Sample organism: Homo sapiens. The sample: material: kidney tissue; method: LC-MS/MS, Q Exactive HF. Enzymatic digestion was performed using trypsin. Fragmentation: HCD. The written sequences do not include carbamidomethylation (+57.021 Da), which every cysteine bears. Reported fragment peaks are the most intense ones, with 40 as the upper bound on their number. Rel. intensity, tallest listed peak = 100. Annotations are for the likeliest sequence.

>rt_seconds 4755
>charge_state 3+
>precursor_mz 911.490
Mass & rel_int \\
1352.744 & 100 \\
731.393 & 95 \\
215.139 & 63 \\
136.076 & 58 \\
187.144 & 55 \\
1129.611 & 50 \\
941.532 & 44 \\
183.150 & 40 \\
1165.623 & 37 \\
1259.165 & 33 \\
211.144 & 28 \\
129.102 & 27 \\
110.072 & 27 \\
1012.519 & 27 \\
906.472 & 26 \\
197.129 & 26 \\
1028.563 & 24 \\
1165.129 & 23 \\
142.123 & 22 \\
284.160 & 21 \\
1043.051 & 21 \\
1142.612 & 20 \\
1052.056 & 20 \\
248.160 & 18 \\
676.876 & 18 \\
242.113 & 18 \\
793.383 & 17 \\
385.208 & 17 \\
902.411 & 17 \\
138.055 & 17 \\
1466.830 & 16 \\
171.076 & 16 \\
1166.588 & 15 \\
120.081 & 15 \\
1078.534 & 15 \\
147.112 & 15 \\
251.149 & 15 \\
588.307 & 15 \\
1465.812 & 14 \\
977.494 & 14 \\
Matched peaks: y1 +K (147.112), y2 +T (248.160), y7 (731.393), y9 +PL (941.532), y10 +S (1028.563), y11 +N (1142.612), y13 +PL (1352.744), y13++ (676.876), y21++ (1129.611), y22++ +A (1165.129), y24++ +ST (1259.165), b2 +LT (215.139), y1-H2O (129.102), y19-NH3++ (1043.051), b2-H2O (197.129), b3-H2O (284.160), b4-H2O (385.208), a2 (187.144), internal-LP-CO (183.150), internal-LP (211.144), internal-PGS (242.113), internal-LH (251.149), Imm-H (110.072), y22++ M+1 (1165.623)
First choice: LTSTAGVQEELHLPLNSPLPGSELTK selected as M+1 - highly likely
Intensity explained: 72%
Cleavages seen: 10 of 25
From protein: Integrator complex subunit 6-like (INTS6L, Q5JSJ4)
Observed mass: 2731.448 Da (M+1 peak)
Residues the ladder does not order: L1-T2, S3-T4, G6-L13, P14-L15, P18-L19, P20-L24